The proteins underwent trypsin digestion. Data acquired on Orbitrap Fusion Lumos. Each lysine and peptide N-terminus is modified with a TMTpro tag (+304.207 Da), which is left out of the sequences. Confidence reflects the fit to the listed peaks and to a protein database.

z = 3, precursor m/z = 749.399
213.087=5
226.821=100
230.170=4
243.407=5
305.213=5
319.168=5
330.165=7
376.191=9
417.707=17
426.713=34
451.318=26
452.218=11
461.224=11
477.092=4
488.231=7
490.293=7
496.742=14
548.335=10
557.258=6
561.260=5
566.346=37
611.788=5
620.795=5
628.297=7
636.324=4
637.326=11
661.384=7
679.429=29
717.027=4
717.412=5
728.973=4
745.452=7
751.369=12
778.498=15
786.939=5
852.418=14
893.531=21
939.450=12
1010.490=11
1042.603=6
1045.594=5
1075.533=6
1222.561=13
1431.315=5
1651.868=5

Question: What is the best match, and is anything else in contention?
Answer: GQM(ox)NTSAETIDVLS(fo)K
Conf.: very likely

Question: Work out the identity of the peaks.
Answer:
  305.213 whole tag
  330.165 int TID
  451.318 y1
  490.293 b2
  548.335 y2-H2O
  566.346 y2
  637.326 b3
  679.429 y3
  751.369 b4
  778.498 y4
  852.418 b5
  893.531 y5
  939.450 b6
  1010.490 b7
  1075.533 b8-CH4SO
  1222.561 b9-H2O

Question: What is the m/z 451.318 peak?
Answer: m/z 451.318 is labelled y1, which refers to the last residue (K), charge 1+.

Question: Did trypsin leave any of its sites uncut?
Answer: It has none.

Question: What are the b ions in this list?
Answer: b2, b3, b4, b5, b6 and b7.